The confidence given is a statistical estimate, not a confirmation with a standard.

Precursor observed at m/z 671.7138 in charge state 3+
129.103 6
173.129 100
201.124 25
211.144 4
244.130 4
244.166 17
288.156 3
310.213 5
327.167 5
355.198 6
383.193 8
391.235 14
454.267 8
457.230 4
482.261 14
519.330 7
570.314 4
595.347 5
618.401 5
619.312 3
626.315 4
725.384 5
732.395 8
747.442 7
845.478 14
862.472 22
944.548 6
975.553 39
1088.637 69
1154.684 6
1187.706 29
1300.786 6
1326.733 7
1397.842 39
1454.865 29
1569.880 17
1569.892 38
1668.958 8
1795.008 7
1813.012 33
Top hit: TVSGVN[+0.9840]GPLVILDEVKFPK - confident
Chemical formula: C93H153N21O28 | Mass error: +0.1 ppm | Explained intensity: 83% | Bond coverage: 16 of 18 | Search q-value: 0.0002 | Residues whose order the peaks leave open: T1-V2, P18-K19
Fragment matches: y1-H2O at 129.103; a2 at 173.129; b2 at 201.124; internal-PL at 211.144; internal-VSG at 244.130; y2 at 244.166; b3 at 288.156; internal-PLV at 310.213; b4-H2O at 327.167; internal-N[+0.9840]GPL at 383.193; y3 at 391.235; internal-LDEV at 457.230; y4 at 519.330; y5 at 618.401; y6 at 747.442; y7 at 862.472; y8 at 975.553; y9 at 1088.637; y10 at 1187.706; y11 at 1300.786; y12 at 1397.842; y13 at 1454.865; y14 at 1569.892; y15 at 1668.958; y17-H2O at 1795.008; y17 at 1813.012

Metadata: Species in the dataset: Spodoptera frugiperda and Trichoplusia ni. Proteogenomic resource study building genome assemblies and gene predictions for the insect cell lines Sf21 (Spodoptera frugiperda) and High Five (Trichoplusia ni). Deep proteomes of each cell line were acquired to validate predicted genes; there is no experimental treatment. The sample: strain: High Five; material: cells; extract: tryptic peptides, high pH reversed-phase prefractionated; method: MaxQuant Andromeda peak list, HCD FTMS. Enzymatic digestion was performed using trypsin. Fragment peaks have been charge-reduced to 1+ wherever their charge could be determined.